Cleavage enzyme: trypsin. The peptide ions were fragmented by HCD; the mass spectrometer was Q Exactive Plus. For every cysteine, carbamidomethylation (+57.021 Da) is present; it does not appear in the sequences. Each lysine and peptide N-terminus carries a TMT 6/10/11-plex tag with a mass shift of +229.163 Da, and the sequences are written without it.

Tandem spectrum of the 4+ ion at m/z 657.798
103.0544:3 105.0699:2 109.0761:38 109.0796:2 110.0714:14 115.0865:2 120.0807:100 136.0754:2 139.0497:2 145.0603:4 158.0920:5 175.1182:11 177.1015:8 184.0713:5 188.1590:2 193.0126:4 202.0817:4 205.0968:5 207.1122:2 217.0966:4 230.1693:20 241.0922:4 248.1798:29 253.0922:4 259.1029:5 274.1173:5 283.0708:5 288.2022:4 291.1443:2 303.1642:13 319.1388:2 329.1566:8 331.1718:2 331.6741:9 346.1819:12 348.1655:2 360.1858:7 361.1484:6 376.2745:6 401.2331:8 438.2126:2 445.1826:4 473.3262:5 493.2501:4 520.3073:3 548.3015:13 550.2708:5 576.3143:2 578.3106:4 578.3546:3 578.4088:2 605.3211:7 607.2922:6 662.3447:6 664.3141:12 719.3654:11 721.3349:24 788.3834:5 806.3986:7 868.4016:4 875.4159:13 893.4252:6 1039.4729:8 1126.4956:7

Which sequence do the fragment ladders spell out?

For precursor m/z 657.798 and charge 4+: neutral mass 2627.163 Da.

y series, read from the C-terminus, starting from water plus a proton (19.018):
y1 175.1182: +156.1004 = R
y? 346.1819: +171.0637 = a mass that would fit G + N
y? 493.2501: +147.0682 = F
y? 550.2708: +57.0207 = G
y? 607.2922: +57.0214 = G
y? 664.3141: +57.0219 = G
y? 721.3349: +57.0208 = G
y? 868.4016: +147.0667 = F
y? 1039.4729: +171.0713 = a mass that would fit G + N
y? 1126.4956: +87.0227 = S
Gap between the last y ion and the whole peptide (MH+): 1501.67 = a gap, left open

b ladder as read from the N-terminus, with a proton (1.007) as the base:
b? 401.2331: +400.2258 = a mass that would fit G + N, after taking off the terminal +229.16
b? 548.3015: +147.0684 = F
b? 605.3211: +57.0196 = G
b? 662.3447: +57.0236 = G
b? 719.3654: +57.0207 = G
b? 806.3986: +87.0332 = S
b? 893.4252: +87.0266 = S

Given the precursor mass, the b ion at 893.4252 and the y ion at 1126.4956 break bonds that are 609.26 apart: a gap, left open

What the steps support is [gap 400.2258]FGGGSS[gap 609.26]S[gap 171.0713]FGGGGF[gap 171.0637]R; they leave the rest open.

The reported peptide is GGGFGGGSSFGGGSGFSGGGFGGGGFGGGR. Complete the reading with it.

The gap of 400.2258 is [TMT6plex]-GGG, calculated 400.227.
The gap of 609.26 is FGGGSGF, calculated 609.255.
The gap of 171.0713 is GGG, calculated 171.064.
The gap of 171.0637 is GGG, calculated 171.064.
Total: 2627.174 Da calculated, 2627.163 Da from the precursor.

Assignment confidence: 99%
Interpreted peaks: imm F (120.0807); int GS (145.0603); y1-NH3 (158.0920); y1 (175.1182); int GF-CO (177.1015); int GGS-H2O (184.0713); int GGS (202.0817); int GF (205.0968); intact tag (230.1693); int GGGS (259.1029); int GGFG (319.1388); y4-NH3 (329.1566); y4 (346.1819); b3 (401.2331); y5 (493.2501); a4 (520.3073); b4 (548.3015); y6 (550.2708); b5 (605.3211); y7 (607.2922); b6 (662.3447); y8 (664.3141); b7 (719.3654); y9 (721.3349); b8-H2O (788.3834); b8 (806.3986); y10 (868.4016); b9-H2O (875.4159); b9 (893.4252); y13 (1039.4729); y14 (1126.4956)